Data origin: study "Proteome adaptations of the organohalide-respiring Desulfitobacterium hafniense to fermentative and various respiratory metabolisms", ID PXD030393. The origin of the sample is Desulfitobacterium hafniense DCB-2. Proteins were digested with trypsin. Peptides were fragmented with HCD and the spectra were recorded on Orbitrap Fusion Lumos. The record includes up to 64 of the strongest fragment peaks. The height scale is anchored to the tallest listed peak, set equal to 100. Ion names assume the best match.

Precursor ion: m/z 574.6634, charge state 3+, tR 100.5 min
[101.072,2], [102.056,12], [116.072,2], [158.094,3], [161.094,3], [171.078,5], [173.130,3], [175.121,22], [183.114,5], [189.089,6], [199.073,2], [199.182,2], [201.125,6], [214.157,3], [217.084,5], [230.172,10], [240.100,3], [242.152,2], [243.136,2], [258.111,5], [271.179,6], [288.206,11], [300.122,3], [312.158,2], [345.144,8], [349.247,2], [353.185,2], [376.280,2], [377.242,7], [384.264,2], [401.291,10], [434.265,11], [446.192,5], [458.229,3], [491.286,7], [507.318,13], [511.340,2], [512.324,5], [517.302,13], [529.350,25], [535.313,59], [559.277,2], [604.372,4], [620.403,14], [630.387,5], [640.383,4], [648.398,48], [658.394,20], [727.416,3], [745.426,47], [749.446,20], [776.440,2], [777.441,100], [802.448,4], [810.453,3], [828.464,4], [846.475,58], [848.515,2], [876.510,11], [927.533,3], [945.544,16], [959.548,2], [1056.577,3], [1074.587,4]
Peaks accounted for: b5 at 777.441, b3 at 535.313, y7 at 846.475, b4 at 648.398, y6 at 745.426, y4 at 529.350, y1 at 175.121, y5 at 658.394, a5 at 749.446, y8 at 945.544, a4 at 620.403, b3-H2O at 517.302, a3 at 507.318, imm(E) at 102.056, b6 at 876.510, y2 at 288.206, b2 at 434.265, cleaved tag at 230.172, y3 at 401.291, int. SEQ at 345.144, b1 at 377.242, int. VT at 201.125, int. TS at 189.089, y2-NH3 at 271.179, b4-H2O at 630.387, y4-NH3 at 512.324, int. TSEQ at 446.192, int. EQ at 258.111, int. TS-H2O at 171.078, int. VT-H2O at 183.114, int. SE at 217.084, y5-H2O at 640.383, y9 at 1074.587, y7-H2O at 828.464, int. TS-CO at 161.094, int. EQ-H2O at 240.100, int. SEQI at 458.229, y6-H2O at 727.416, y1-NH3 at 158.094, y9-H2O at 1056.577, int. VT-CO at 173.130, y8-H2O at 927.533, int. QI-CO at 214.157, y3-NH3 at 384.264, int. LE at 243.136, a1 at 349.247, imm(Q) at 101.072, a6 at 848.515, y4-H2O at 511.340, b7-H2O at 959.548, int. QI at 242.152, int. SE-H2O at 199.073
Leading candidate: (tmt)-FGTLEVTSEQIIR, probability 99%
Mods: a TMT 6/10/11-plex tag on the N-terminus | Theoretical neutral mass: 1720.9562 Da | Error: +7.0 ppm | Share of listed intensity explained: 95% | Bond coverage: 12 of 12 | Protein: Flagellar assembly factor FliW (fliW, B8FTV7) | Location: 8-20 | Measured neutral mass: 1720.968 Da